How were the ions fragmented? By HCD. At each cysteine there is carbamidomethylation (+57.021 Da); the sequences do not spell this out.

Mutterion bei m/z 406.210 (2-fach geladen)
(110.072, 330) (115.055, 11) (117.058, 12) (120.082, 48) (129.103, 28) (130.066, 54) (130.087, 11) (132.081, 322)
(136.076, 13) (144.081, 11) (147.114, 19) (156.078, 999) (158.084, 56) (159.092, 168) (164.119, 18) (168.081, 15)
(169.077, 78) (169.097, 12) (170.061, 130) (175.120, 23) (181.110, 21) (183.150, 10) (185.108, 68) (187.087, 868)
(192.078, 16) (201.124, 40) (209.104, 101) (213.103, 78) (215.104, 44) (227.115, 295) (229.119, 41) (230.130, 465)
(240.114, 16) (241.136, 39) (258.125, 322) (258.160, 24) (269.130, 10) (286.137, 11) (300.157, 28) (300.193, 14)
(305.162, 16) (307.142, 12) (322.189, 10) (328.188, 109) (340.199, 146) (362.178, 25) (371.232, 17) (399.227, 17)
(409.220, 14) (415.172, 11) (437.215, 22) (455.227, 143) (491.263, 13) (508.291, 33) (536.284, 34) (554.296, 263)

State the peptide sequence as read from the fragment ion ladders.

Since the precursor at m/z 406.210 has charge 2+, its neutral mass is 810.405 Da.

y series read C-terminus first; origin at water plus a proton (19.018):
y1 156.078: +137.060 = H
y2 227.115: +71.037 = A
y3 340.199: +113.084 = L/I
y4 455.227: +115.028 = D
y5 554.296: +99.069 = V
Remainder from the last y ion to MH+: 257.12 = a gap that could be A + W, or E + Q

Sequence with mass gaps: (257.12 Da)VDLAH. L = Leu or Ile.

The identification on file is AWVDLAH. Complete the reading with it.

257.12 Da is AW, whose residues add up to 257.116.
Peptide mass: 810.402 Da (calculated).

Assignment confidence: very strong, 98%
What each peak is: Imm-H (110.072) | y1 (156.078) | Imm-W (159.092) | int(DL-CO) (201.124) | y2-H2O (209.104) | int(VD) (215.104) | y2 (227.115) | int(DL) (229.119) | a2 (230.130) | b2-H2O (240.114) | b2 (258.125) | int(DLA) (300.157) | y3-H2O (322.189) | int(VDL) (328.188) | y3 (340.199) | int(VDLA) (399.227) | y4-H2O (437.215) | y4 (455.227) | y5-H2O (536.284) | y5 (554.296)